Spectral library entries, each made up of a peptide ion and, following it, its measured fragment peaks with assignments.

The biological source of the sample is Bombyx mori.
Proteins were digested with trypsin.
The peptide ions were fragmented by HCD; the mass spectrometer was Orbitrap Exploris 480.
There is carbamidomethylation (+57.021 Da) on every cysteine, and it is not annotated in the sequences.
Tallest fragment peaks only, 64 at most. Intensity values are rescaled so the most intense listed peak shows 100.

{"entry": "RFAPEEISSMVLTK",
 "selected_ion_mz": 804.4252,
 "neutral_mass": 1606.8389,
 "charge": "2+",
 "msms": {"169.133": 8,"175.119": 22,"187.144": 8,"201.124": 12,"215.139": 12,"229.120": 10,"230.150": [21, "y2-H2O"],"248.161": [100, "y2"],"261.157": 10,"263.139": 13,"300.171": 8,"344.156": 11,"345.214": 8,"361.245": [43, "y3"],"375.215": [10, "b3"],"412.222": 10,"422.222": [15, "b7 2+"],"422.725": 18,"431.236": [9, "y8-NH3 2+"],"432.244": 10,"456.733": [9, "b8-H2O 2+"],"457.235": 17,"460.316": [10, "y4"],"466.239": 9,"467.262": 16,"491.243": 9,"491.746": 16,"500.251": [14, "b9-H2O 2+"],"500.751": 24,"543.258": 13,"566.270": [12, "b10-NH3 2+"],"601.307": [8, "b5"],"730.349": [27, "b6"],"744.353": 10,"775.877": 10,"788.375": 12,"795.920": [18, "p-NH3 2+"],"796.421": [25, "p-NH3 2+ iso1"],"806.398": 82,"812.424": 11,"834.379": 10,"843.435": [13, "b7"],"883.461": 8,"949.396": 9,"999.492": [15, "b9-H2O"],"1000.494": 30,"1017.502": [23, "b9"],"1018.505": 41,"1053.449": 8,"1069.553": 9,"1120.550": [9, "a10"],"1121.551": 21,"1148.546": [28, "b10"],"1149.546": 73,"1219.619": [15, "a11"],"1220.618": 48,"1247.613": [22, "b11"],"1248.614": 79,"1333.705": 40,"1360.711": [8, "b12"],"1361.699": 49,"1418.726": 8,"1434.750": 10,"1462.746": 16}}
How sure: 99%